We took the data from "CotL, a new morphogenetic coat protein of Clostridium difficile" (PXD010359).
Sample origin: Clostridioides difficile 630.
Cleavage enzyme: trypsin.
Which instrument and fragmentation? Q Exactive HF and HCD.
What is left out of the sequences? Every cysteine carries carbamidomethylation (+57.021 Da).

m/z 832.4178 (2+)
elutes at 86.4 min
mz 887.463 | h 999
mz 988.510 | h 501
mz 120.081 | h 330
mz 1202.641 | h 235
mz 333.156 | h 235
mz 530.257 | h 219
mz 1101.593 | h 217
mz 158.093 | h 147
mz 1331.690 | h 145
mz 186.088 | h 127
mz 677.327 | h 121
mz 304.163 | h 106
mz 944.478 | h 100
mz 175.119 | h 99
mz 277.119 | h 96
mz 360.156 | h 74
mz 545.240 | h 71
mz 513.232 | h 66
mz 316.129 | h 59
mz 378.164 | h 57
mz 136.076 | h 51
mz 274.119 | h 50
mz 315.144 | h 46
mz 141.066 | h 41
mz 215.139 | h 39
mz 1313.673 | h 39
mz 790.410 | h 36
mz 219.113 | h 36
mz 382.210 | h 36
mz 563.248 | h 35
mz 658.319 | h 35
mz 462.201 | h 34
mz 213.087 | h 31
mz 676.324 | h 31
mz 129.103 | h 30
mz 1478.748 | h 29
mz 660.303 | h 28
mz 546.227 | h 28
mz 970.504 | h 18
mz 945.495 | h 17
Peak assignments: 175.119 is y1 +R | 304.163 is y2 +E | 530.257 is y4 +PE | 677.327 is y5 +F | 790.410 is y6 +I | 887.463 is y7 +P | 988.510 is y8 +T | 1101.593 is y9 +L | 1202.641 is y10 +T | 1331.690 is y11 +E | 1478.748 is y12 +F | 186.088 is b2 +NA | 333.156 is b3 +F | 462.201 is b4 +E | 563.248 is b5 +T | 676.324 is b6 +L | 513.232 is y4-NH3 | 660.303 is y5-NH3 | 1313.673 is y11-H2O | 315.144 is b3-H2O | 316.129 is b3-NH3 | 545.240 is b5-H2O | 658.319 is b6-H2O | 158.093 is a2 | 215.139 is internal TL | 219.113 is internal AF | 277.119 is internal FE | 360.156 is internal FET-H2O | 378.164 is internal FET | 120.081 is imm F
Plausible peptides: {"NAFETLTPIFPEER": "confident, 99%"}
Modifications: none | Mass error: -2.6 ppm | Bond coverage: 11 of 13 | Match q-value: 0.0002 | Protein match: Transcription termination factor Rho (rho, Q180Y6) | Neutral mass: 1662.821 Da | Order taken from the database: N1-A2, P11-E12